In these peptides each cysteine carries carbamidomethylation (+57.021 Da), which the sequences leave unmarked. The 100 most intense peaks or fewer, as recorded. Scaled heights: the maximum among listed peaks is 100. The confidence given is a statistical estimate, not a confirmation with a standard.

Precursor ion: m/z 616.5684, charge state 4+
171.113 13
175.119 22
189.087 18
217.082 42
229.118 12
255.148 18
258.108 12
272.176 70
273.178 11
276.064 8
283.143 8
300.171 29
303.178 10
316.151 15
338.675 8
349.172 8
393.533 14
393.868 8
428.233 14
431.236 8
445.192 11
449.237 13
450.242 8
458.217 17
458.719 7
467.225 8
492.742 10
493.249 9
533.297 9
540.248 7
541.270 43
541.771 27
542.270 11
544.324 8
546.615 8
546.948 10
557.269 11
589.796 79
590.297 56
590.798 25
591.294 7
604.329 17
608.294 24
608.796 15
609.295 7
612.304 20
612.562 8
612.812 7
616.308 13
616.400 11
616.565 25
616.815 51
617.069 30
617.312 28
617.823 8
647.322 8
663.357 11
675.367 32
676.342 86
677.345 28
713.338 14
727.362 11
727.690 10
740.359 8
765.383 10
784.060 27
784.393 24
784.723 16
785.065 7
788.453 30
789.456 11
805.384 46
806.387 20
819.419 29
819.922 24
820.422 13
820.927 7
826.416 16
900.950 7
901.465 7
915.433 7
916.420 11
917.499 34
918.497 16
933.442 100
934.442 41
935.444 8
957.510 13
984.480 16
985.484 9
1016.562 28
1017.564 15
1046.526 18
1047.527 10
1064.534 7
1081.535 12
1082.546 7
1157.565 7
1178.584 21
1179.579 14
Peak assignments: y1 at 175.119 | y3 at 449.237 | y4 at 612.304 | y5 at 740.359 | y7 at 984.480 | y7^2+ at 492.742 | y8 at 1081.535 | y8^2+ at 541.270 | y9 at 1178.584 | y9^2+ at 589.796 | y9^3+ at 393.533 | y13^2+ at 819.419 | y13^3+ at 546.615 | y14^2+ at 900.950 | y17^3+ at 727.362 | y19^3+ at 784.060 | b2 at 171.113 | b6 at 663.357 | b7 at 826.416 | b10 at 1157.565 | precursor^4+ at 616.565 | LNQH internal at 493.249 | y9^3+ isotope at 393.868 | y3 isotope at 450.242 | y8^2+ isotope at 541.771 | y8^2+ 2nd isotope at 542.270 | y13^3+ isotope at 546.948 | y9^2+ isotope at 590.297 | y9^2+ 2nd isotope at 590.798 | y9^2+ 3rd isotope at 591.294 | precursor^4+ isotope at 616.815 | precursor^4+ 2nd isotope at 617.069 | y17^3+ isotope at 727.690 | y19^3+ isotope at 784.393 | y19^3+ 2nd isotope at 784.723 | y13^2+ isotope at 819.922 | y13^2+ 2nd isotope at 820.422 | y13^2+ 3rd isotope at 820.927 | y7 isotope at 985.484 | y8 isotope at 1082.546 | y9 isotope at 1179.579
Shortlist: {"LGLNQHYPSFKPPPFQYHHR": "99%"}
Modified residues: none
Precursor mass error: +2.0 ppm
Share of listed intensity explained: 41%
From protein: PR domain zinc finger protein 2 (PRDM2, Q13029)
Protein positions: 1289-1308
Observed mass: 2462.244 Da
Stretches of unproven order: N4-H6, P8-F10, P14-F15

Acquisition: The sample material stems from Homo sapiens. Experimental condition: strain: U2OS; treatment: hydroxyurea; time: 2 h; extract: His10-SUMO-2 conjugate purification (denaturing). Proteins were subjected to digestion with trypsin. The peptide ions were fragmented by HCD.